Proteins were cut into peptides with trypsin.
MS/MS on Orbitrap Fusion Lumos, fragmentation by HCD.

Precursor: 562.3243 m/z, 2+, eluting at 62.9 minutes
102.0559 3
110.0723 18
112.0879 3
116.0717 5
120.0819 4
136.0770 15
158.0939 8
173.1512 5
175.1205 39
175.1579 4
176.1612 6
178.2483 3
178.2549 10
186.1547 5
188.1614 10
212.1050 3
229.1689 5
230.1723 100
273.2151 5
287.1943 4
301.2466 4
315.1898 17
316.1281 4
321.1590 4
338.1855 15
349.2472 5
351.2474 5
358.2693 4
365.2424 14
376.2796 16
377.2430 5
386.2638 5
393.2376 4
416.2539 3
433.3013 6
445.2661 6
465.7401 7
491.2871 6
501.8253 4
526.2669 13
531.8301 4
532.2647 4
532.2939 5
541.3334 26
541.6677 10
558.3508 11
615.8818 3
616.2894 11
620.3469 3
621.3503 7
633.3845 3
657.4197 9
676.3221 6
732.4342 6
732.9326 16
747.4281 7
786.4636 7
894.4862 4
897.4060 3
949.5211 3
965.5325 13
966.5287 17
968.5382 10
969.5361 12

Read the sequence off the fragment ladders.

Neutral precursor mass: 1122.634 Da, from m/z 562.3243 at charge 2+.

Take a proton (1.007) as the start and read the b series from the N-terminus:
b 445.2661: +444.2588 = possibly N + T, or Q + S, after taking off the terminal +229.16
b 558.3508: +113.0847 = L/I
b 657.4197: +99.0689 = V
b 786.4636: +129.0439 = E
b 949.5211: +163.0575 = Y
From the last b ion up to MH+ less water: 156.11 = R

Partial sequence: <444.2588>LVEYR. Each L may be isoleucine.

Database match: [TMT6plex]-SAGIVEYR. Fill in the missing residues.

[TMT6plex]-SAG weighs 444.254, for the gap of 444.2588.
The peptide's calculated mass is 1122.624 Da.

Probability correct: 98%
Identified fragments: {"102.06": "Imm-E", "112.09": "Imm-R-NH3", "136.08": "Imm-Y", "158.09": "y1-NH3", "175.12": "y1", "230.17": "cleaved tag", "321.16": "y2-NH3", "338.19": "y2", "445.27": "b3", "558.35": "b4", "657.42": "b5", "786.46": "b6", "949.52": "b7"}